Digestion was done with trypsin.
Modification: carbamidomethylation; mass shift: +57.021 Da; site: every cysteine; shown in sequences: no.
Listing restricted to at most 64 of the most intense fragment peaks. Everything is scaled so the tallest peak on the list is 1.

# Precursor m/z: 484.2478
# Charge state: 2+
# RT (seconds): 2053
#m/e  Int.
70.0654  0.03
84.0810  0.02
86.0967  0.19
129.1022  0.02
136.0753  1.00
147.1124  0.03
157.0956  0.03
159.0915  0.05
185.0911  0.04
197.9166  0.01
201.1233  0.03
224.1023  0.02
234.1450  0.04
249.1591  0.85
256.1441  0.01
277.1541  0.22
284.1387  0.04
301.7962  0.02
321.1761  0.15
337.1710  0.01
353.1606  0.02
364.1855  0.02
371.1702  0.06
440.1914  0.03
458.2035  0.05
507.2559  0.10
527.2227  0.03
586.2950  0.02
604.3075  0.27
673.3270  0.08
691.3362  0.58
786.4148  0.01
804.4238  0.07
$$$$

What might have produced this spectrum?
YLSPWSSK (very high)

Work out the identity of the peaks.
147.1124,y1
234.1450,y2
321.1761,y3
507.2559,y4
604.3075,y5
691.3362,y6
804.4238,y7
277.1541,b2
364.1855,b3
129.1022,y1-H2O
586.2950,y5-H2O
673.3270,y6-H2O
337.1710,y6-H2O++
786.4148,y7-H2O
249.1591,a2
157.0956,internal-SP-CO
185.0911,internal-SP
201.1233,internal-LS
256.1441,internal-PW-CO
284.1387,internal-PW
353.1606,internal-SPW-H2O
371.1702,internal-SPW
458.2035,internal-SPWS
70.0654,Imm-P
84.0810,Imm-K-NH3
86.0967,Imm-L/I
136.0753,Imm-Y
159.0915,Imm-W